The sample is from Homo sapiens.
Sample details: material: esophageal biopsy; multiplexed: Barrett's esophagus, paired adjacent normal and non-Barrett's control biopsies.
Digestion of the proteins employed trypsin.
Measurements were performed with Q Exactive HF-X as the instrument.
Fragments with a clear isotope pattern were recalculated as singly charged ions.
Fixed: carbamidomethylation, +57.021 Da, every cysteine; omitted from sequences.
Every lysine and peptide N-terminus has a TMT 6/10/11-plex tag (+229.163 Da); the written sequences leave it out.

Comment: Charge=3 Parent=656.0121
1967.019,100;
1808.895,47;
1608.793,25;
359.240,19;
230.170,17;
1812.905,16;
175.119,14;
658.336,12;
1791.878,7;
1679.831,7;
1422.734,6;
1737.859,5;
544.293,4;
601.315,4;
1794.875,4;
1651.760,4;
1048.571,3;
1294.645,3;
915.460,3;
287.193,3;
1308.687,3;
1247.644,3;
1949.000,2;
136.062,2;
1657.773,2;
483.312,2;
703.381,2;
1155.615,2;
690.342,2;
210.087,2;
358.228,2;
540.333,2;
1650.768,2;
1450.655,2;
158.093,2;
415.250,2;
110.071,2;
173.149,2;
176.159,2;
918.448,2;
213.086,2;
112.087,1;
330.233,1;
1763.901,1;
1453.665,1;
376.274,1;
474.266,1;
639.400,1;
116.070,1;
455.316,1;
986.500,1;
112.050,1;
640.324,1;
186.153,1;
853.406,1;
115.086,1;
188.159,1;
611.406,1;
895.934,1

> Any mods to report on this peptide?
No reportable modification.

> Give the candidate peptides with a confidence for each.
* GAGEGGPYGCKDALR 99%

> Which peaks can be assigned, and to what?
1608.79 [y13], 359.24 [y3], 230.17 [cleaved tag], 175.12 [y1], 658.34 [b6], 1679.83 [y14], 1422.73 [y11], 544.29 [b4], 601.32 [b5], 1048.57 [y7], 287.19 [b1], 1308.69 [y9], 690.34 [GCKD internal], 358.23 [b2], 158.09 [y1-NH3], 415.25 [b3], 918.45 [b8], 112.09 [imm. R-NH3], 330.23 [a2], 474.27 [y4], 640.32 [b6-H2O]

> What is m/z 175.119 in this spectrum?
You are looking at y1 at m/z 175.119, which corresponds to the last residue (R), charge 1+.

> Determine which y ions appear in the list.
y1, y3, y4, y7, y9, y11, y13 and y14.

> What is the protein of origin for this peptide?
Protein FAM83D (FAM83D, Q9H4H8), residues 139 to 153.

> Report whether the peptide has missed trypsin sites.
n = 1; after K11.